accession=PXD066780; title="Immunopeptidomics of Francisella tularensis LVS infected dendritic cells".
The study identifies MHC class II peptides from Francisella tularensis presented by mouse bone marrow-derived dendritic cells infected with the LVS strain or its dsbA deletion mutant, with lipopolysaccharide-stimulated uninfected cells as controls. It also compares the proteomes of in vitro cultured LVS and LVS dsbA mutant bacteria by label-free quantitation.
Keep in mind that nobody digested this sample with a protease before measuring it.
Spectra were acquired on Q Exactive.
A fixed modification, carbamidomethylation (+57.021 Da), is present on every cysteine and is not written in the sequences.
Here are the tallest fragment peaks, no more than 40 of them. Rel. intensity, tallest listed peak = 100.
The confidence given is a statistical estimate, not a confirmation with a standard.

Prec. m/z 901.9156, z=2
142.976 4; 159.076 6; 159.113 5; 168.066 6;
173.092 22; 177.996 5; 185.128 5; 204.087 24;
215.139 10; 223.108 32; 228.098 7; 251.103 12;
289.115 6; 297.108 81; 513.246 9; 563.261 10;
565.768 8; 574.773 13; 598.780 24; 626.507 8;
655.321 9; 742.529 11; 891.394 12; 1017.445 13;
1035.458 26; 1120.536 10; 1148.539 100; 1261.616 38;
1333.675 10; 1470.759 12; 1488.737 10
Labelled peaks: b10 at 1148.539, y2 at 297.108, b11 at 1261.616, int SY-CO at 223.108, b9 at 1035.458, b10 2+ at 574.773, b9-H2O at 1017.445, b7 at 891.394, int SY at 251.103, a10 at 1120.536, b4 at 513.246, b10-H2O 2+ at 565.768, int AS at 159.076, int IA at 185.128
Potential peptides:
* FDLHSYQSGLIASSYD: fairly confident
Modifications: none
Error: +0.4 ppm
Matched intensity: 67%
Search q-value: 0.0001
Order not shown by the fragments: F1-H4, S5-Q7, S8-G9, A12-S14, Y15-D16